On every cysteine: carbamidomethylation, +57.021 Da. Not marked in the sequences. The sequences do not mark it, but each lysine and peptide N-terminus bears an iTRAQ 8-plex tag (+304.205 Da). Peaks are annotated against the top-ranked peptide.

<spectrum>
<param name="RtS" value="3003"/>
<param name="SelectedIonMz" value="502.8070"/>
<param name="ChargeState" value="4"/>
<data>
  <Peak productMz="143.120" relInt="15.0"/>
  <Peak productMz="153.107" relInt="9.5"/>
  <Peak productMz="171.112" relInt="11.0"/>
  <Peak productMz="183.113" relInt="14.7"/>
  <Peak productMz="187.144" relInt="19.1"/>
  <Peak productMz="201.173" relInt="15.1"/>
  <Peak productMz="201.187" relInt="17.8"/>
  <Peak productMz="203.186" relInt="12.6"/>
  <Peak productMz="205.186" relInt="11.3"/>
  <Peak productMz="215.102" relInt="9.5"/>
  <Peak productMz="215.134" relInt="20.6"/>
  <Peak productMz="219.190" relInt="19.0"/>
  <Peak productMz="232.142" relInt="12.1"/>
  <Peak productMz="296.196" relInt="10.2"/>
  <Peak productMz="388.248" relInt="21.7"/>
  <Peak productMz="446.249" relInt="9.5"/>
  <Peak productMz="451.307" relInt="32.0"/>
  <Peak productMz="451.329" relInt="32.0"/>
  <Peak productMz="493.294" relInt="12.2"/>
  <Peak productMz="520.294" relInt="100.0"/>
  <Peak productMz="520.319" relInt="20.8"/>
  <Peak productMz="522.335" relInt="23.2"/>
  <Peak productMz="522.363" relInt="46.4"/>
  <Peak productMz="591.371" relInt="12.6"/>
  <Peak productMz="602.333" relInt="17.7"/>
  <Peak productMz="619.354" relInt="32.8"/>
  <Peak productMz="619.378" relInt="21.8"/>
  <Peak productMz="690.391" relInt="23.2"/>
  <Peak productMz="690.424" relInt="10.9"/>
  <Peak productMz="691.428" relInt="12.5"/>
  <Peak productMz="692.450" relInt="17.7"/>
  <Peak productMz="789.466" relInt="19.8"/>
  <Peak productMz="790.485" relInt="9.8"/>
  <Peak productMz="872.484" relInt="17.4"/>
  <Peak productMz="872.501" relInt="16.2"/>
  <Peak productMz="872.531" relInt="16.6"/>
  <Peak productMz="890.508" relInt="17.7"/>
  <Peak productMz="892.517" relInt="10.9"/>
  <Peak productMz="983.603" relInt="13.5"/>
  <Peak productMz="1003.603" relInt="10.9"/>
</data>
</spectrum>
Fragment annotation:
mz,ion
451.307,y1
522.363,y2
692.450,y4
892.517,y6
520.294,b2
619.378,b3
690.424,b4
789.466,b5
890.508,b6
1003.603,b7
602.333,b3-NH3
872.501,b6-H2O
591.371,a3
171.112,int. VA
187.144,int. TL-CO
215.134,int. TL
Sequence: TNVAVTLLEAGLAK
Assignment confidence: 99%
Could also be: none found
Modified residues: only the fixed ones
Chemical formula: C76[13C]14H158N22[15N]2O26
Precursor mass error: -10.0 ppm
Share of listed intensity explained: 50%
Bonds covered: 10 of 13
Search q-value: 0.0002
Stretches of unproven order: T1-N2, E9-A10, G11-L12

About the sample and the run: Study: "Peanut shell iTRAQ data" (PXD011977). Derived from Arachis hypogaea. Sample details: run type: fraction series; material: shell; extract: high-pH reversed-phase peptide fraction; itraq channels: mixed treatment conditions. Cleaved with trypsin. For these measurements the instrument was TripleTOF 5600.